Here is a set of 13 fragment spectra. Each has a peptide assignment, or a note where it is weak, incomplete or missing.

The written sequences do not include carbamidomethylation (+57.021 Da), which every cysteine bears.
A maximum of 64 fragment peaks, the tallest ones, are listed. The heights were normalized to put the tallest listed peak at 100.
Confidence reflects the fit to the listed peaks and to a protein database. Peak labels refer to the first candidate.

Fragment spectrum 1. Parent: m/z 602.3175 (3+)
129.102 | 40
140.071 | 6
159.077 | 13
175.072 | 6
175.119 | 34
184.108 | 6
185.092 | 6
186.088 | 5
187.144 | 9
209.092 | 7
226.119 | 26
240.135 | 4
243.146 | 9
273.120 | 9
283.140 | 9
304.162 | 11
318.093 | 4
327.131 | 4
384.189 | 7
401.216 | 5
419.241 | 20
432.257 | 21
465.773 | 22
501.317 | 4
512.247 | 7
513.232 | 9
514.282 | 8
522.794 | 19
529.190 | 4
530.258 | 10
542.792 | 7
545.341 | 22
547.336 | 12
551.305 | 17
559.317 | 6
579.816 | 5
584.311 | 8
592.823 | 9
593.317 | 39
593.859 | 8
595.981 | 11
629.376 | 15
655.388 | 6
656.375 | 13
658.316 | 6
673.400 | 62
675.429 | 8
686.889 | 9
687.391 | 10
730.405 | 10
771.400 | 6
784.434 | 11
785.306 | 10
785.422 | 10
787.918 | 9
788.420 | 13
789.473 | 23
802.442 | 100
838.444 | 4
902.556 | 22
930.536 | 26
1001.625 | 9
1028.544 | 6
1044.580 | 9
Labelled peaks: no ion series assigned
Best hit: not identified

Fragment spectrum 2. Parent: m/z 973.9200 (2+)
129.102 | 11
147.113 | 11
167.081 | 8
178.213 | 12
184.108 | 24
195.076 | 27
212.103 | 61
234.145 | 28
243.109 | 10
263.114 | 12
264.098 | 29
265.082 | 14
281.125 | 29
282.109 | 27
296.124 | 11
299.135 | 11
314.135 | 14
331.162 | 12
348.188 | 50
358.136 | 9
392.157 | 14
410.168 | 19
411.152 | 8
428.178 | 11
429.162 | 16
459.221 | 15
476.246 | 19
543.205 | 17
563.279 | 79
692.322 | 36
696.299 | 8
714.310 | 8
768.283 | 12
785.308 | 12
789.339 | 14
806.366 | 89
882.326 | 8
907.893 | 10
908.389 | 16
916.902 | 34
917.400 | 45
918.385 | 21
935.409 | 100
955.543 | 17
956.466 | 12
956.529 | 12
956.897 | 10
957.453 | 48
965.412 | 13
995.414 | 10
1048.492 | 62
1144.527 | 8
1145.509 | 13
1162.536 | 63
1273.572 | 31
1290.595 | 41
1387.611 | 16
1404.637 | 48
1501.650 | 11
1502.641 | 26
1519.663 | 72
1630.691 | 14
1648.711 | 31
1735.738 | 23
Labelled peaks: 147.113 is y1 +K; 234.145 is y2 +S; 348.188 is y3 +N; 476.246 is y4 +Q; 563.279 is y5 +S; 692.322 is y6 +E; 806.366 is y7 +N; 935.409 is y8 +E; 1048.492 is y9 +L; 1162.536 is y10 +N; 1290.595 is y11 +Q; 1404.637 is y12 +N; 1519.663 is y13 +N[Deamidated]; 1648.711 is y14 +E; 1735.738 is y15 +S; 916.902 is y16^2 +P; 212.103 is b2 +NP; 299.135 is b3 +S; 428.178 is b4 +E; 543.205 is b5 +N[Deamidated]; 785.308 is b7 +NQ; 129.102 is y1-18; 331.162 is y3-17; 459.221 is y4-17; 789.339 is y7-17; 917.400 is y8-18; 918.385 is y8-17; 1144.527 is y10-18; 1145.509 is y10-17; 1273.572 is y11-17; 1387.611 is y12-17; 1501.650 is y13-18; 1502.641 is y13-17; 1630.691 is y14-18; 907.893 is y16-18^2; 908.389 is y16-17^2; 195.076 is b2-17; 281.125 is b3-18; 282.109 is b3-17; 410.168 is b4-18; 411.152 is b4-17; 768.283 is b7-17; 882.326 is b8-17; 995.414 is b9-17; 184.108 is a2; 965.412 is parent-17^2; 243.109 is int(NQ); 296.124 is int(PSE-18); 314.135 is int(PSE); 358.136 is int(N[Deamidated]NQ); 429.162 is int(PSEN[Deamidated])
Best hit: NPSEN[Deamidated]NQNLENESQNSK (prob. 0.99)

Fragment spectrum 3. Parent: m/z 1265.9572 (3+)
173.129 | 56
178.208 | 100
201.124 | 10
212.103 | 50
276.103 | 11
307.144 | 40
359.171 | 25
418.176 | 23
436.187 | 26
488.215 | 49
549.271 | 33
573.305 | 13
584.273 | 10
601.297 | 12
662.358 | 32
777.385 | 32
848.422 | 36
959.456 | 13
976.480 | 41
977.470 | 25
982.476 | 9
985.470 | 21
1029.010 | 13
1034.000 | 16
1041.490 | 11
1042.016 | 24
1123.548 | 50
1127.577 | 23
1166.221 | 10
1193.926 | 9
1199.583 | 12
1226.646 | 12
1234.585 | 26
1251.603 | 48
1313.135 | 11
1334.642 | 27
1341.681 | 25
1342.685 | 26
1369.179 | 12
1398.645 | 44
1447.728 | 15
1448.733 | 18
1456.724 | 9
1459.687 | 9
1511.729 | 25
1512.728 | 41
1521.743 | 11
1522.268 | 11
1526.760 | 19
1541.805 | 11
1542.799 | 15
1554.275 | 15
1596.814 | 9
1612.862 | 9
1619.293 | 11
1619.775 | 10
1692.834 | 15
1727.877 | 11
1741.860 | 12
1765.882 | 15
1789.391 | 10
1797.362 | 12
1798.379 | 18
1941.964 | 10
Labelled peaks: 307.144 is y2 +CK; 436.187 is y3 +E; 549.271 is y4 +L; 662.358 is y5 +L; 777.385 is y6 +D; 848.422 is y7 +A; 976.480 is y8 +Q; 1123.548 is y9 +F; 1251.603 is y10 +Q; 1398.645 is y11 +M[Oxidation]; 1511.729 is y12 +L; 1234.585 is y22^2; 1369.179 is y24^2 +LR; 1554.275 is y27^2 +IQE; 201.124 is b2 +SI; 1541.805 is b13; 1941.964 is b18; 1029.010 is b19^2 +N[Deamidated]; 418.176 is y3-18; 959.456 is y8-17; 1334.642 is y11-64; 1447.728 is y12-64; 982.476 is y16-18^2; 1522.268 is y27-64^2; 1041.490 is b9-17; 173.129 is a2; 212.103 is int(PN); 276.103 is int(M[Oxidation]Q); 359.171 is int(PNF); 488.215 is int(PNFE); 601.297 is int(PNFEI); 977.470 is y8+i; 1448.733 is y12-64+i; 1512.728 is y12+i; 1542.799 is b13+i
Best hit: SIPNFEIQELRVDGGASQN[Deamidated]NLLM[Oxidation]QFQADLLECK selected as M+1 (prob. 0.25) / SIPNFEIQELRVDGGASQNNLLM[Oxidation]QFQADLLECK selected as M+2 (prob. 0.25) / SIPNFEIQELRVDGGASQN[Deamidated]N[Deamidated]LLM[Oxidation]QFQADLLECK (prob. 0.15) / SIPNFEIQ[Deamidated]ELRVDGGASQNNLLM[Oxidation]QFQADLLECK selected as M+1 (prob. 0.10) / none of these (prob. 0.25)

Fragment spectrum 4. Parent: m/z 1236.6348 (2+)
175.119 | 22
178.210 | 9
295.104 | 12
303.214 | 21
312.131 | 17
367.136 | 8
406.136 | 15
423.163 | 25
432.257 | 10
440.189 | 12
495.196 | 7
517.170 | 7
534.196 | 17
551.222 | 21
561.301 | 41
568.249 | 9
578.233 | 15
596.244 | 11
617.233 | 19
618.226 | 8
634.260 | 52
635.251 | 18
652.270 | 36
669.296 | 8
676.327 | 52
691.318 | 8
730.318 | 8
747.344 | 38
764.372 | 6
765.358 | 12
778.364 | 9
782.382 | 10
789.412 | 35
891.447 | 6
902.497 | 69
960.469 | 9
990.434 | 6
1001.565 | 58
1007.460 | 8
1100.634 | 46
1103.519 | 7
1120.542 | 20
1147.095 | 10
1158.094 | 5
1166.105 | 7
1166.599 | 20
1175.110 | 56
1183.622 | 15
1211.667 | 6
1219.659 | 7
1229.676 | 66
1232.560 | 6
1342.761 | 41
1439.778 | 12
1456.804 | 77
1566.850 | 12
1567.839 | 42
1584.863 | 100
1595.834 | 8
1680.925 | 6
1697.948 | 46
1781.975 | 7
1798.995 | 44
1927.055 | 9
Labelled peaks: 175.119 is y1 +R; 303.214 is y2 +K; 432.257 is y3 +E; 561.301 is y4 +E; 676.327 is y5 +D; 789.412 is y6 +I; 902.497 is y7 +L; 1001.565 is y8 +V; 1100.634 is y9 +V; 1229.676 is y10 +E; 1342.761 is y11 +L; 1456.804 is y12 +N; 1584.863 is y13 +Q; 1697.948 is y14 +I; 1798.995 is y15 +T; 1927.055 is y16 +Q; 1211.667 is y10-18; 1439.778 is y12-17; 1566.850 is y13-18; 1567.839 is y13-17; 1680.925 is y14-17; 1781.975 is y15-17
Best hit: [Acetyl]-M[Oxidation]GGNQQTIQNLEVVLIDEEKR (prob. 0.90)

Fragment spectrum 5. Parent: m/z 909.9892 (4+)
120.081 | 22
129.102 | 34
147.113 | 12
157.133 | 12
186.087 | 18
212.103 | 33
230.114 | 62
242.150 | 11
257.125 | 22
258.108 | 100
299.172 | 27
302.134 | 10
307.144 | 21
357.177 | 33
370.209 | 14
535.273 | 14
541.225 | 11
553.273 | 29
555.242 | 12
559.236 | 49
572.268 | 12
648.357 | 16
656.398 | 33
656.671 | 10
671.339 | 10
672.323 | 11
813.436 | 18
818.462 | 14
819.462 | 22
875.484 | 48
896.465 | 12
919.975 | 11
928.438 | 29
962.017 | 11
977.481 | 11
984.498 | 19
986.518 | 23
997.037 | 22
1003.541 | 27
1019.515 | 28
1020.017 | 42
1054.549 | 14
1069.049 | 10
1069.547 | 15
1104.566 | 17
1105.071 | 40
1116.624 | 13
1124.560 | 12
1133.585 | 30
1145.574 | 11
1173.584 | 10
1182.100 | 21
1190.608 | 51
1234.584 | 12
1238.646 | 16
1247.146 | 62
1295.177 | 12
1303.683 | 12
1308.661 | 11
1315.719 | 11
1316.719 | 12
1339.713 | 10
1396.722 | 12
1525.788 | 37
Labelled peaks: no ion series assigned
Best hit: no reliable match

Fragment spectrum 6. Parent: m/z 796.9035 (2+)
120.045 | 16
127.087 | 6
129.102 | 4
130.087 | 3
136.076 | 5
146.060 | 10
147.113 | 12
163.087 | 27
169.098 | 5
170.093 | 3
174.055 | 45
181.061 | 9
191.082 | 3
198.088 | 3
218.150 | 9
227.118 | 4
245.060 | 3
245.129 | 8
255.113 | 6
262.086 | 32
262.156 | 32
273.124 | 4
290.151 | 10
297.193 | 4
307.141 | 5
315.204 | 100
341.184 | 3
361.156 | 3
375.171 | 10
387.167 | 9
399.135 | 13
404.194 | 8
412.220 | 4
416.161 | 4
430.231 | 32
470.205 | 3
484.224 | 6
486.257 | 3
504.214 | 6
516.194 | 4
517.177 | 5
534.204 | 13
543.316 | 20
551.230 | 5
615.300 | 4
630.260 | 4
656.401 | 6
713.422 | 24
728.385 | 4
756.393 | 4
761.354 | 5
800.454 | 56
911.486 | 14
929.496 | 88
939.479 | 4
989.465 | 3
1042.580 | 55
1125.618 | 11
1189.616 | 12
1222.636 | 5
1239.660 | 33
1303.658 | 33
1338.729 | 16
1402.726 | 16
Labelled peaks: no ion series assigned
Best hit: unknown

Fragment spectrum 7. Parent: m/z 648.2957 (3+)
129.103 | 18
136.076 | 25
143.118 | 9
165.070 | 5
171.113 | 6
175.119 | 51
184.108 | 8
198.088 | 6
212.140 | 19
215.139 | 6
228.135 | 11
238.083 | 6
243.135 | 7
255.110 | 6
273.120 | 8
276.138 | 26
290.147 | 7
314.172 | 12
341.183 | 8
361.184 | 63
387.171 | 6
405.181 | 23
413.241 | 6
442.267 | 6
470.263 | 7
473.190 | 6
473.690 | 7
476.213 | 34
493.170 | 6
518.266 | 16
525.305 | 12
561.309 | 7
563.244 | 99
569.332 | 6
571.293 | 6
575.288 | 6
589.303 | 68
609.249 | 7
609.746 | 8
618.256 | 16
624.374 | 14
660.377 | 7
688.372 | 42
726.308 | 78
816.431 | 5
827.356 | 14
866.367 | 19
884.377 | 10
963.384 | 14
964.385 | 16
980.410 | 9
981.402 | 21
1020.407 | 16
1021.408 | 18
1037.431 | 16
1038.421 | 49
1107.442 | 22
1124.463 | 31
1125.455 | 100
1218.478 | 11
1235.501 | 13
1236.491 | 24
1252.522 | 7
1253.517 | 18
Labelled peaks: no ion series assigned
Best hit: unassigned

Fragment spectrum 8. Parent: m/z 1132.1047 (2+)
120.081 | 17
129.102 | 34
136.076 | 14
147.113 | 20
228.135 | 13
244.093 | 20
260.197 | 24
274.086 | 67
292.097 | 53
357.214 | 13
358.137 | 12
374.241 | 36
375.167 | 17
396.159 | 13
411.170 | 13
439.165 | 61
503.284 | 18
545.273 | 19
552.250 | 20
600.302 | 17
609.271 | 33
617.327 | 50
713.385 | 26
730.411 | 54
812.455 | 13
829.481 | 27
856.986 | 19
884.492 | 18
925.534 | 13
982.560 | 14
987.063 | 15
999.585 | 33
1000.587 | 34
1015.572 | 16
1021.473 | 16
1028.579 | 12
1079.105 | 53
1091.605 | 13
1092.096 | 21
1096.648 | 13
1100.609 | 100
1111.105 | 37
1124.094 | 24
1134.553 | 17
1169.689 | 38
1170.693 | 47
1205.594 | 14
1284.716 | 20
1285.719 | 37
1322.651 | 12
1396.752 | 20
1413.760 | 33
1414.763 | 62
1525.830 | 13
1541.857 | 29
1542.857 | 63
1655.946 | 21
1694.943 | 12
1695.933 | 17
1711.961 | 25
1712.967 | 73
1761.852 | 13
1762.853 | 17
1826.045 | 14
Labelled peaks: 147.113 is y1 +K; 260.197 is y2 +L; 374.241 is y3 +N; 503.284 is y4 +E; 617.327 is y5 +N; 730.411 is y6 +L; 829.481 is y7 +V; 999.585 is y9 +GL; 1169.689 is y11 +GL; 1284.716 is y12 +D; 1413.760 is y13 +E; 1541.857 is y14 +K; 1711.961 is y16 +GL; 129.102 is y1-18; 357.214 is y3-17; 600.302 is y5-17; 713.385 is y6-17; 812.455 is y7-17; 925.534 is y8-17; 982.560 is y9-17; 1694.943 is y16-17; 1695.933 is b16-64; 228.135 is int(GLG); 358.137 is int(NEN); 120.081 is imm(F); 1000.587 is y9+i; 1170.693 is y11+i; 1285.719 is y12+i; 1414.763 is y13+i; 1542.857 is y14+i; 1712.967 is y16+i
Best hit: [Acetyl]-TM[Oxidation]FLGLKEDGLGLVLNENLK selected as M+1 (prob. 0.99)

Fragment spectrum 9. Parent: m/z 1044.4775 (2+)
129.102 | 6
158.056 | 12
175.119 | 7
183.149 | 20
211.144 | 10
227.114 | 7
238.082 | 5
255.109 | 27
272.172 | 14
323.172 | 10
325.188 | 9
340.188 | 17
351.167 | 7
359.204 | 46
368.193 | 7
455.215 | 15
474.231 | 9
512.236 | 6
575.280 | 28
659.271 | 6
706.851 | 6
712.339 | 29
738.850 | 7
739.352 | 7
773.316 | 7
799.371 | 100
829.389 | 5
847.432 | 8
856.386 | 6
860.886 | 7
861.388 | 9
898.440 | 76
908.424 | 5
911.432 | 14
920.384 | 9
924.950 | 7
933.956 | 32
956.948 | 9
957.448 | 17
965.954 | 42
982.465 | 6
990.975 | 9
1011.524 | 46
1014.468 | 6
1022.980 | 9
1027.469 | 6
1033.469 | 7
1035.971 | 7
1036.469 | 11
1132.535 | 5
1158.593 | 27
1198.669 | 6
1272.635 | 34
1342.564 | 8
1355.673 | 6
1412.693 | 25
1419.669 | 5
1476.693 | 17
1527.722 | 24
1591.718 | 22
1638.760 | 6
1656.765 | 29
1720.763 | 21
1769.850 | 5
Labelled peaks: 175.119 is y1 +R; 272.172 is y2 +P; 359.204 is y3 +S; 474.231 is y4 +D; 575.280 is y5 +T; 712.339 is y6 +H; 799.371 is y7 +S; 898.440 is y8 +V; 1011.524 is y9 +I; 1158.593 is y10 +F; 1272.635 is y11 +N; 1419.669 is y12 +M[Oxidation]; 1476.693 is y13 +G; 738.850 is y13^2; 1591.718 is y14 +D; 1720.763 is y15 +E; 860.886 is y15^2; 965.954 is y17^2 +PI; 1355.673 is y12-64; 1412.693 is y13-64; 706.851 is y13-64^2; 1527.722 is y14-64; 1656.765 is y15-64; 1769.850 is y16-64; 933.956 is y17-64^2; 957.448 is y17-17^2; 183.149 is int(PI-28); 211.144 is int(PI); 340.188 is int(PIE); 455.215 is int(PIED); 512.236 is int(PIEDG); 659.271 is int(PIEDGM[Oxidation]); 739.352 is y13^2+i; 861.388 is y15^2+i
Best hit: [Acetyl]-NPIEDGM[Oxidation]NFIVSHTDSPR selected as M+1 (prob. 0.55) / [Acetyl]-N[Deamidated]PIEDGM[Oxidation]NFIVSHTDSPR (prob. 0.30)
The 1 Da shift has two readings: isotope or deamidation.

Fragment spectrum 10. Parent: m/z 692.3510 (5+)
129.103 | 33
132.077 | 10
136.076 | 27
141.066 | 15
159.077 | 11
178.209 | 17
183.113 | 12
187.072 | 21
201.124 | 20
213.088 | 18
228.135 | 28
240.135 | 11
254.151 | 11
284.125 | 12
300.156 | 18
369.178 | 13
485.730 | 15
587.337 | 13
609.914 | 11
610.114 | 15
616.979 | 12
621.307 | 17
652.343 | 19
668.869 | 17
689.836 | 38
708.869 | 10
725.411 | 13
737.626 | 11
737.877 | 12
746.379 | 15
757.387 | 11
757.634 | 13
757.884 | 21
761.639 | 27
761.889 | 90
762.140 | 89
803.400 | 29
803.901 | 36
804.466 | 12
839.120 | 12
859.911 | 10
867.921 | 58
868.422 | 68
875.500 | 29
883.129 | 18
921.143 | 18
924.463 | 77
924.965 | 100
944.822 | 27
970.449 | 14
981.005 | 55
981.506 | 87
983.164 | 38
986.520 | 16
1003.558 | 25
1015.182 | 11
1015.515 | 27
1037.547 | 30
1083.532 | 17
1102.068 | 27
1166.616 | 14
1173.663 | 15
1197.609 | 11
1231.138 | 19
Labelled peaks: no ion series assigned
Best hit: no confident match

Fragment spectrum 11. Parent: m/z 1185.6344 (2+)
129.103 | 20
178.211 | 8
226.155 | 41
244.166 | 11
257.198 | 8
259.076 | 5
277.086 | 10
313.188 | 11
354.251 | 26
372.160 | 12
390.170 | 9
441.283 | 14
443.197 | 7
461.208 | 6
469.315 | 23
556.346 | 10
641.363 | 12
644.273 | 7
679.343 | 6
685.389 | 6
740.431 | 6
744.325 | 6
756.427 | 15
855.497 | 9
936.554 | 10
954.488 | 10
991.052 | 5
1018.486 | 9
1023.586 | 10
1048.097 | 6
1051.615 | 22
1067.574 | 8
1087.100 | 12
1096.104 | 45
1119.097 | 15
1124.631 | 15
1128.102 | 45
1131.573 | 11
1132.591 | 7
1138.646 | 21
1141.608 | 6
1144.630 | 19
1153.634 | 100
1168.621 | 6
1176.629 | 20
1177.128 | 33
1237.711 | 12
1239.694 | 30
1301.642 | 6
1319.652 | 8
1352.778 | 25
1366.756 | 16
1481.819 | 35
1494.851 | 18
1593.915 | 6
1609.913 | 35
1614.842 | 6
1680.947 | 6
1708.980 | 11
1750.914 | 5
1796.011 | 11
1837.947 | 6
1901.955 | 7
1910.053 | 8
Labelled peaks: 244.166 is y2 +KP; 469.315 is y4 +PK; 556.346 is y5 +S; 685.389 is y6 +E; 756.427 is y7 +A; 855.497 is y8 +V; 1051.615 is y10 +PV; 1138.646 is y11 +S; 1239.694 is y12 +T; 1352.778 is y13 +L; 1481.819 is y14 +E; 1609.913 is y15 +K; 1708.980 is y16 +V; 1796.011 is y17 +S; 1910.053 is y18 +N; 991.052 is y19^2 +A; 277.086 is b2 +EM[Oxidation]; 390.170 is b3 +L; 461.208 is b4 +A; 1018.486 is b9; 1131.573 is b10 +L; 1319.652 is b12 +TS; 1614.842 is b15 +PVV; 1901.955 is b18 +AES; 1128.102 is b21^2 +PKK; 226.155 is y2-18; 354.251 is y3-18; 936.554 is y9-18; 259.076 is b2-18; 372.160 is b3-18; 443.197 is b4-18; 644.273 is b6-18; 744.325 is b7-17; 954.488 is b9-64; 1067.574 is b10-64; 1168.621 is b11-64; 1301.642 is b12-18; 1750.914 is b17-64; 1837.947 is b18-64; 1119.097 is b21-18^2; 1153.634 is parent-64^2; 1176.629 is parent-18^2; 1177.128 is parent-17^2; 257.198 is int(KK); 313.188 is int(SPK); 441.283 is int(SPKK); 1132.591 is b10+i
Best hit: EM[Oxidation]LANSVKELTSPVVAESPKKP (prob. 0.99)

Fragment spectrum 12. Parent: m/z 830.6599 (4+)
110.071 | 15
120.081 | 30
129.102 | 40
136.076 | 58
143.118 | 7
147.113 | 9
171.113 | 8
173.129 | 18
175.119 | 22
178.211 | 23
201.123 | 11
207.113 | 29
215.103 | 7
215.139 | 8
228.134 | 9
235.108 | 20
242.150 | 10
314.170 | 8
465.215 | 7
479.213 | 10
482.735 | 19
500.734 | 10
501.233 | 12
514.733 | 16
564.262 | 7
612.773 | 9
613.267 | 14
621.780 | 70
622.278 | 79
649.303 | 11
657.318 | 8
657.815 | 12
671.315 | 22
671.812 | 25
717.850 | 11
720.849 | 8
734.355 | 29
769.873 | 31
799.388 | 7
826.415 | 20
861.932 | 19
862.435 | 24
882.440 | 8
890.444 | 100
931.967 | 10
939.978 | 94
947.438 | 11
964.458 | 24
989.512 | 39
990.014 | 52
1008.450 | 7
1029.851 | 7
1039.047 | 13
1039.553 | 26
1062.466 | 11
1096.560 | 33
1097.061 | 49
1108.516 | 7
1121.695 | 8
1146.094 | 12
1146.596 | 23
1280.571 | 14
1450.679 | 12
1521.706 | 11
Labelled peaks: no ion series assigned
Best hit: no reliable match

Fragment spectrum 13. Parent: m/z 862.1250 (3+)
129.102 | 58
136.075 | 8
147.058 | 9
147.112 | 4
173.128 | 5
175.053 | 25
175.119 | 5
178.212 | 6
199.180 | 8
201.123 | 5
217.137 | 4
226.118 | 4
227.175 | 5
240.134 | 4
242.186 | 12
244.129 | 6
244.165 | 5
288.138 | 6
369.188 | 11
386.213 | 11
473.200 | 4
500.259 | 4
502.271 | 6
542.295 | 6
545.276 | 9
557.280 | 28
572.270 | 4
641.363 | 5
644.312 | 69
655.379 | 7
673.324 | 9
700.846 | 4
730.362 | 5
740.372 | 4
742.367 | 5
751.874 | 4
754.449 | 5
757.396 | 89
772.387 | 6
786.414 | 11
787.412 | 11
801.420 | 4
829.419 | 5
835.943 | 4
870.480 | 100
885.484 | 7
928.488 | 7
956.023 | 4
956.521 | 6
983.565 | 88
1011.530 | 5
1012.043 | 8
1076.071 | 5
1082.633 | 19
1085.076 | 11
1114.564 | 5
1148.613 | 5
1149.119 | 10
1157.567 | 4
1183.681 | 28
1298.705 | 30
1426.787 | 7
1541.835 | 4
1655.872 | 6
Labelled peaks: 175.119 is y1 +R; 386.213 is y3 +PN; 500.259 is y4 +N; 557.280 is y5 +G; 644.312 is y6 +S; 757.396 is y7 +I; 870.480 is y8 +I; 983.565 is y9 +I; 1082.633 is y10 +V; 1183.681 is y11 +T; 1298.705 is y12 +D; 1426.787 is y13 +K; 1541.835 is y14 +D; 1655.872 is y15 +N; 956.023 is y18^2 +GVV; 1085.076 is y20^2 +EQ[Deamidated]; 1149.119 is y21^2 +K; 673.324 is b5; 829.419 is b7 +GV; 928.488 is b8 +V; 1157.567 is b10 +ND; 700.846 is b12^2 +KD; 369.188 is y3-17; 740.372 is y7-17; 1011.530 is y19-18^2; 1012.043 is y19-17^2; 1076.071 is y20-18^2; 742.367 is b13-18^2; 801.420 is a7; 173.128 is int(TV-28); 199.180 is int(II-28); 201.123 is int(TV); 227.175 is int(II); 242.186 is int(LK); 244.129 is int(DK); 473.200 is int(NDKD); 956.521 is y18^2+i
Best hit: [Acetyl]-MLKEQ[Deamidated]GVVNDKDTVIIISGNPNR selected as M+1 (prob. 0.90)

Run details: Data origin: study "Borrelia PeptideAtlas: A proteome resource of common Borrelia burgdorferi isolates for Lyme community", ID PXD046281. This one is from Borreliella burgdorferi. Proteome resource for common Borrelia burgdorferi isolates, built from total proteome, secretome and membrane proteome datasets of laboratory and infective isolates grown under different conditions. These runs cover B31 in stationary phase, surface-biotinylated membrane proteome of B31-5A4, and a high pH fractionated total proteome of B31-5A4.